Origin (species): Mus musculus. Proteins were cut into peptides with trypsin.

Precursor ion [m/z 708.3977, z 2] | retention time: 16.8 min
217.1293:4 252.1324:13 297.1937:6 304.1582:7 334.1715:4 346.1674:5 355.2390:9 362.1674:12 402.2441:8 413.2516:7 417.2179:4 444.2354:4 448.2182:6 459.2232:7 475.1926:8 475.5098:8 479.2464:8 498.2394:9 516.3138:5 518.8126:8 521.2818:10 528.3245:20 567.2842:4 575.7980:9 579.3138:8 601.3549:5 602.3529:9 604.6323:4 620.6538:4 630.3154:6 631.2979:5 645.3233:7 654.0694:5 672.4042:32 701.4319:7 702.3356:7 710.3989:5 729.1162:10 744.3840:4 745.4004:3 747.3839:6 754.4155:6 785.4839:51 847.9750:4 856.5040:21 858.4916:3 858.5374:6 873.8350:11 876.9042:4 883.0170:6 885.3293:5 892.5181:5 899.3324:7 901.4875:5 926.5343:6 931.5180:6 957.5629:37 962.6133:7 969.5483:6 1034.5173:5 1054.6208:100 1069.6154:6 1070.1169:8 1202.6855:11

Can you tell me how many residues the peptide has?
Residue count: 13.

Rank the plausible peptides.
* VDFPTAIGVVLER | 99%

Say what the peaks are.
304.1582,y2
516.3138,y4
672.4042,y6
785.4839,y7
856.5040,y8
957.5629,y9
1054.6208,y10
601.3549,y11(2+)
362.1674,b3
459.2232,b4
631.2979,b6
744.3840,b7
518.8126,y10-H2O(2+)
334.1715,a3

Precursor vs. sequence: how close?
The calculated value is m/z 708.3983, and the resulting error is -0.8 ppm.